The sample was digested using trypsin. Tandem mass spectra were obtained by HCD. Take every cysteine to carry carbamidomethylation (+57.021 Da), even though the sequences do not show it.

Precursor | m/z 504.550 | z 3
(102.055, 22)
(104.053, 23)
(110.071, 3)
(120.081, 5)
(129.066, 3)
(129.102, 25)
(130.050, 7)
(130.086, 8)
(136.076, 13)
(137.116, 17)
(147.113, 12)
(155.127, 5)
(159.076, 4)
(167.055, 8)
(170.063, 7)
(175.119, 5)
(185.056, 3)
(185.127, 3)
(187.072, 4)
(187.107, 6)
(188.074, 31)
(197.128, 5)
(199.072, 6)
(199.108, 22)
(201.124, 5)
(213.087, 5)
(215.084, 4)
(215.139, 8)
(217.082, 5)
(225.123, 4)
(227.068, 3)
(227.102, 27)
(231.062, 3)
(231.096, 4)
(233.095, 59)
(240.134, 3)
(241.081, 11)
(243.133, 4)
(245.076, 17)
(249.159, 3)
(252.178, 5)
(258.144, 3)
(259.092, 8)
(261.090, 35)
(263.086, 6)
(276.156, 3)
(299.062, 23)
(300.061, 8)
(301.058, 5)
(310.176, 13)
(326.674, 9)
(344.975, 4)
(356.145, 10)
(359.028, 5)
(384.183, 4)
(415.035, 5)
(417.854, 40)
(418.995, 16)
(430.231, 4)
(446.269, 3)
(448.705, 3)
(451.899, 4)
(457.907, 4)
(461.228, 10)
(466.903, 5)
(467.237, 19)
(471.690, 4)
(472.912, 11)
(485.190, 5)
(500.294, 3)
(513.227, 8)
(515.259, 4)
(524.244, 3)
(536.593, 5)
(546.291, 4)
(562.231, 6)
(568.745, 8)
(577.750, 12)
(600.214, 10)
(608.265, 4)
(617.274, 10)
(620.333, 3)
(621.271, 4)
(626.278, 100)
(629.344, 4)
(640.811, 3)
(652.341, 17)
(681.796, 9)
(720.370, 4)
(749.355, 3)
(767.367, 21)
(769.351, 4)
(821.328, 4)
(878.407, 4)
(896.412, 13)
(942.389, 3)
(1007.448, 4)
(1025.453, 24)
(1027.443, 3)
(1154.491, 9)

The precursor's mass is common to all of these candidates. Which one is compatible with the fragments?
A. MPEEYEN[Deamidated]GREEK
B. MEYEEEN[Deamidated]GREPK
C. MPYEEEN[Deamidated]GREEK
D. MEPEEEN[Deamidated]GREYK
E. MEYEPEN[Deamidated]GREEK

Chosen: D (MEPEEEN[Deamidated]GREYK). Counting the matched b and y ions gives 6 for A, 4 for B, 2 for C, 14 for D and 4 for E.

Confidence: 0.99
Fragment matches: y10 2+ 626.278; a2 233.095; y10 3+ 417.854; b2 261.090; int(EP) 227.102; y1-H2O 129.102; y8 1025.453; immonium M 104.053; int(EP-CO) 199.108; immonium E 102.055; y6 767.367; y5 652.341; int(EN[Deamidated]) 245.076; immonium Y 136.076; y7 896.412; y2 310.176; y1 147.113; y9 2+ 577.750; int(EE-H2O) 241.081; int(EPE) 356.145; y10-H2O 2+ 617.274; int(PEEEN[Deamidated]) 600.214; y11-H2O 2+ 681.796; y5 2+ 326.674; y9 1154.491; y1-NH3 130.086; y9-H2O 2+ 568.745; int(EE) 259.092; y8 2+ 513.227; int(EN[Deamidated]-CO) 217.082; int(EPEE) 485.190; y8-H2O 1007.448; int(EE-CO) 231.096; y7-H2O 878.407; y6 2+ 384.183; y6-H2O 749.355; y7 2+ 448.705